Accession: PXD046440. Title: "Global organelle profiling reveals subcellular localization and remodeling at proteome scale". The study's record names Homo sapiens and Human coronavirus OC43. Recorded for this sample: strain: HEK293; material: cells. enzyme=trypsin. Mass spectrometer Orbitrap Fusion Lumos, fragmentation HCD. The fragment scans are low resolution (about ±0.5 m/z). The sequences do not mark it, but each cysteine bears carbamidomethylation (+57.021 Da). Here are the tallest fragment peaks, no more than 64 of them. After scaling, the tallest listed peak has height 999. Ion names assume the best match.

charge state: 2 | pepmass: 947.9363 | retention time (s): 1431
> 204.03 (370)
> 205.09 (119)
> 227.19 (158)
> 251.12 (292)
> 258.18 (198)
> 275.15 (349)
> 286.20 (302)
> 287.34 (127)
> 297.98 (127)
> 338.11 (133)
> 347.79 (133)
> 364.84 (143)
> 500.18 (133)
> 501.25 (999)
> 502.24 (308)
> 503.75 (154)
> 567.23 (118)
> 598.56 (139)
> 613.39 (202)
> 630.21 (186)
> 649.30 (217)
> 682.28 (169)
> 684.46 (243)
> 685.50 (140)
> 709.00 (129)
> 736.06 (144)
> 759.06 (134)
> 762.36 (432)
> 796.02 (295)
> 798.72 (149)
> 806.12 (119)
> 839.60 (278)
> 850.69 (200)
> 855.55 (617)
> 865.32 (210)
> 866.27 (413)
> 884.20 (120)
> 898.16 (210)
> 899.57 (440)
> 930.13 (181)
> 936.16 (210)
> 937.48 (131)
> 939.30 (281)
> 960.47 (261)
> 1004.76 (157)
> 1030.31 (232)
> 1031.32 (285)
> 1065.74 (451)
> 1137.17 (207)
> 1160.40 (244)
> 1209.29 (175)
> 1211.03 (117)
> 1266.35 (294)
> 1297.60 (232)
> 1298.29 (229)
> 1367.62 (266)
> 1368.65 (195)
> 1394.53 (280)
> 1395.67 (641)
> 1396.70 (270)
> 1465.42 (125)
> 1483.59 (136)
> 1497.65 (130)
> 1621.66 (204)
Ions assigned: 204.03 (y2), 275.15 (y3), 501.25 (y5), 630.21 (y6), 1030.31 (y10), 1367.62 (y13), 684.46 (y13(2+)), 286.20 (b3), 865.32 (b8), 1065.74 (b10), 1394.53 (b13), 500.18 (a5), 258.18 (a3 or y3-NH3), 502.24 (y5 M+1), 1368.65 (y13 M+1)
Shortlist: {"ADVLEAHEAEAEEPEAGK": "very strong"}
Formula: C79H123N21O33 | Source protein: Kinase suppressor of Ras 1 (KSR1, Q8IVT5) | Protein positions: 551-568 | Protein's organism: Homo sapiens | Order not fixed by the main ion series: A1-V3, L4-E5, A6-E8, A9-E10, A11-E12, P14-E15, G17-K18